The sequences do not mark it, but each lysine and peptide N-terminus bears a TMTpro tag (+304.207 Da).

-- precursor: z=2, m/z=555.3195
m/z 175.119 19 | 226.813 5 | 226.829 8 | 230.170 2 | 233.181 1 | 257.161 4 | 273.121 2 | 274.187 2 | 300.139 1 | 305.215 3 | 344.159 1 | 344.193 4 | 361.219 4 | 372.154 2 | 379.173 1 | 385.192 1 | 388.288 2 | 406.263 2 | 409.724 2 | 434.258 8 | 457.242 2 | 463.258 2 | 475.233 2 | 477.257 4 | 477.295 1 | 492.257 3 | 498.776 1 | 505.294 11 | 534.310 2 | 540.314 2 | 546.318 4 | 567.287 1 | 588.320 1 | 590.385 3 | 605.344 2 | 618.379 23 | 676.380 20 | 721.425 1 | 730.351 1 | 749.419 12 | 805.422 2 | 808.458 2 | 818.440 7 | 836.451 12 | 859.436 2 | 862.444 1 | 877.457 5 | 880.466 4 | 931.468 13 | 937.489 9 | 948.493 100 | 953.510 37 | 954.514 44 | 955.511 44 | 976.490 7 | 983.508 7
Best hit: EALMSVR
Confidence: firm, 99%
Other contenders: n/a
Calculated mass: 1108.6235 Da
Error: +0.8 ppm
Matched intensity: 32%
Bonds covered: 6 of 6
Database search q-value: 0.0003
Protein's organism: Bdellovibrio bacteriovorus
Measured neutral mass: 1108.624 Da
Order taken from the database: none
Fragment ions:
m/z 175.119: y1+
m/z 257.161: y2-NH3+
m/z 274.187: y2+
m/z 305.215: intact tag
m/z 344.193: y3-NH3+
m/z 361.219: y3+
m/z 406.263: a1+
m/z 434.258: b1+
m/z 475.233: y4-NH3+
m/z 477.295: a2+
m/z 492.257: y4+
m/z 505.294: b2+
m/z 546.318: precursor-H2O++
m/z 588.320: y5-NH3+
m/z 590.385: a3+
m/z 605.344: y5+
m/z 618.379: b3+
m/z 676.380: y6+
m/z 721.425: a4+
m/z 749.419: b4+
m/z 808.458: a5+
m/z 818.440: b5-H2O+
m/z 836.451: b5+

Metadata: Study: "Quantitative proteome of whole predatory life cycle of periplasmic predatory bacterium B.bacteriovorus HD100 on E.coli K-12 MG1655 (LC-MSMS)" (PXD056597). Organism: Bdellovibrio bacteriovorus HD100. Recorded for this sample: strain: HD100 and K-12 MG1655; material: cell pellet; genotype: wild type; medium: Ca/HEPES buffer. Proteins were digested with trypsin. The instrument was Orbitrap Fusion Lumos.